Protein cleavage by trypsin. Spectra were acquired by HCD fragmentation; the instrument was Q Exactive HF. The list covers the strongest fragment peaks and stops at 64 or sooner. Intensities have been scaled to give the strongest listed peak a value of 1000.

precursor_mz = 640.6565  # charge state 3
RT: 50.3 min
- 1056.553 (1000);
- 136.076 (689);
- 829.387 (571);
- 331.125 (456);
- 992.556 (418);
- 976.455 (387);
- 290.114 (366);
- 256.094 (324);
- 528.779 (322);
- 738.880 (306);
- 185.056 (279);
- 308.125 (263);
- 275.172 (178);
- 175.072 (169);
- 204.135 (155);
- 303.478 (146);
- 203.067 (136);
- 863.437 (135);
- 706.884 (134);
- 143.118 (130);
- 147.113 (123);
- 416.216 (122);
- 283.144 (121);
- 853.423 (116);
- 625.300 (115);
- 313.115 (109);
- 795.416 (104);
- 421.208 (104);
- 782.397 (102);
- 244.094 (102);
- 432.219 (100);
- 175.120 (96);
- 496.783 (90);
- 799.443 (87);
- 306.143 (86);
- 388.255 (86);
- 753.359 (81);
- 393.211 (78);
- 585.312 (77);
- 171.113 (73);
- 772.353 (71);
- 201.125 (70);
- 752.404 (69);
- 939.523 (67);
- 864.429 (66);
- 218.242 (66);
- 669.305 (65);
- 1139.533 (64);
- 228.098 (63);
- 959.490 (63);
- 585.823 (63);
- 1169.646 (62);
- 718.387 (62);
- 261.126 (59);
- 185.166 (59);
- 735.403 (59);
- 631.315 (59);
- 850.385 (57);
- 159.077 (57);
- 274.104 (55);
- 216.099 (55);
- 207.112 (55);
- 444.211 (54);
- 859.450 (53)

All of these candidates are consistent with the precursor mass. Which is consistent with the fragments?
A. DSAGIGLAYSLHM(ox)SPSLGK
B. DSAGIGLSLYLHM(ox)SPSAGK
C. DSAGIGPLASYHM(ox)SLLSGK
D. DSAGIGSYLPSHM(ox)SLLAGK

D (DSAGIGSYLPSHM(ox)SLLAGK).

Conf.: 0.99
Peaks accounted for:
m/z 136.076: immonium Y
m/z 143.118: GI-28 internal
m/z 147.113: y1
m/z 159.077: SA internal
m/z 171.113: GI internal
m/z 175.072: a2
m/z 185.056: b2-18
m/z 201.125: SL internal
m/z 203.067: b2
m/z 204.135: y2
m/z 216.099: SAG internal
m/z 256.094: b3-18
m/z 274.104: b3
m/z 275.172: y3
m/z 290.114: GSY-18 internal
m/z 308.125: GSY internal
m/z 313.115: b4-18
m/z 331.125: b4
m/z 388.255: y4
m/z 416.216: a5
m/z 421.208: IGSY internal
m/z 444.211: b5
m/z 496.783: y10-64^2
m/z 528.779: y10^2
m/z 585.312: y11^2
m/z 669.305: PSHM(ox)SL internal
m/z 706.884: y14-64^2
m/z 718.387: y7-17
m/z 735.403: y7
m/z 738.880: y14^2
m/z 795.416: y15^2
m/z 859.450: y17^2
m/z 959.490: y9
m/z 992.556: y10-64
m/z 1056.553: y10
m/z 1169.646: y11